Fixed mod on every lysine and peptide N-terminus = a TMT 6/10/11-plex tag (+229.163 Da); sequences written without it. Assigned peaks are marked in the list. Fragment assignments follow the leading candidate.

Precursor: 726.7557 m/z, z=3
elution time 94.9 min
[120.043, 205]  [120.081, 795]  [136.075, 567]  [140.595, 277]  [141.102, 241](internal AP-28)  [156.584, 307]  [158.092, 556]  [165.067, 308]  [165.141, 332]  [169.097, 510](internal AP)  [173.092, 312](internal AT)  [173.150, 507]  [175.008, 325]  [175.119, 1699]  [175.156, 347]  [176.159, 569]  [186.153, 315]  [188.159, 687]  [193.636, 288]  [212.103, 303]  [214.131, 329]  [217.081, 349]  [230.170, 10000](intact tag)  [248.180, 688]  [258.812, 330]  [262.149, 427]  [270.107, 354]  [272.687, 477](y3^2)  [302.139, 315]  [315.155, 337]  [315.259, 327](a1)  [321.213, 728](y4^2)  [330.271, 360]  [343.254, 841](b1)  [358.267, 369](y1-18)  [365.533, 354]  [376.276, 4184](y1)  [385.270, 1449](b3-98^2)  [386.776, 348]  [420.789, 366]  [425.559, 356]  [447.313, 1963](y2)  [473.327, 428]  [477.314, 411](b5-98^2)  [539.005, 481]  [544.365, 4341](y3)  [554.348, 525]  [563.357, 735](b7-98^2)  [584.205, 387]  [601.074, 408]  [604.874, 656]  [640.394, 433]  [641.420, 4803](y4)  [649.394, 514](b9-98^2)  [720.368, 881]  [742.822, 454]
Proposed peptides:
  IKS[Phospho]PSATTAAAPPAK (prob. 95%)
Chemical formula: C86[13C]12H168N20[15N]3O29P | Precursor error: +1.1 ppm | Matched intensity: 64% | Cleavages seen: 5 of 14 | Measured neutral mass: 2177.245 Da

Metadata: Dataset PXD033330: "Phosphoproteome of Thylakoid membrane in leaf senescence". Sample from Arabidopsis thaliana. Peptides were generated by digestion with trypsin. The measurements were made on Q Exactive.